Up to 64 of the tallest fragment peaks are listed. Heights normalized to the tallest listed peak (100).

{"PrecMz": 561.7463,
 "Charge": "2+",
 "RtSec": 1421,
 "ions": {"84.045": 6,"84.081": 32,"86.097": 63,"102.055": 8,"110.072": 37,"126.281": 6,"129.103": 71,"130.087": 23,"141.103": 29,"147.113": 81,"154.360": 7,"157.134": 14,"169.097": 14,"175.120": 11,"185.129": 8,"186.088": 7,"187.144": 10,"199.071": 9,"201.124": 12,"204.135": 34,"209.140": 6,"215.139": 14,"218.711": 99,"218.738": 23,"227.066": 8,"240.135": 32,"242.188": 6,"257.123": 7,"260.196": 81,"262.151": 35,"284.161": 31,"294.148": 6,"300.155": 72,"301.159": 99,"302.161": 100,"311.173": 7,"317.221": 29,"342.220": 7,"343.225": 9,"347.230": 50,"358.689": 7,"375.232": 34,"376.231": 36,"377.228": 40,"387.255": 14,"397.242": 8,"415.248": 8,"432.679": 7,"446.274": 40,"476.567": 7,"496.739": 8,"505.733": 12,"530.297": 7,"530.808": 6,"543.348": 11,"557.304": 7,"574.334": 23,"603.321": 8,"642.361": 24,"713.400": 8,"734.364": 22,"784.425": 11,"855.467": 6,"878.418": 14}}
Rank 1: EDGSC(+57.02)QALSR
Estimated confidence: near certain, 99%
Next best: -
Modified residues: carbamidomethylation on C5
Chemical formula: C42H71N15O19S
Monoisotopic mass: 1121.4771 Da
Error: +0.8 ppm
Backbone bonds with an ion: 7 of 9
Organism: Drosophila melanogaster
Neutral mass: 1121.478 Da
Residues whose order the peaks leave open: E1-D2, G3-S4
Ion assignments: 86.097 -> immonium L/I; 446.274 -> y4; 262.151 -> y2; 375.232 -> y3; 574.334 -> y5; 734.364 -> y6; 878.418 -> y8; 175.120 -> y1; 227.066 -> b2-H2O; 102.055 -> a1; 557.304 -> y5-NH3; 84.045 -> immonium E-H2O

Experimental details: The biological source of the sample is Drosophila melanogaster. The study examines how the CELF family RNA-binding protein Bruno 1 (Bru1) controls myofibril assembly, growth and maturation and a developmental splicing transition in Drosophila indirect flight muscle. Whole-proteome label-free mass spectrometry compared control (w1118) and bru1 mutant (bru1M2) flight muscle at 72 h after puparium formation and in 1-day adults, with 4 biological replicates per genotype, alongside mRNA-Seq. Sample details: material: flight muscle. Proteins were subjected to digestion with trypsin. Data were collected with HCD fragmentation on Q Exactive HF.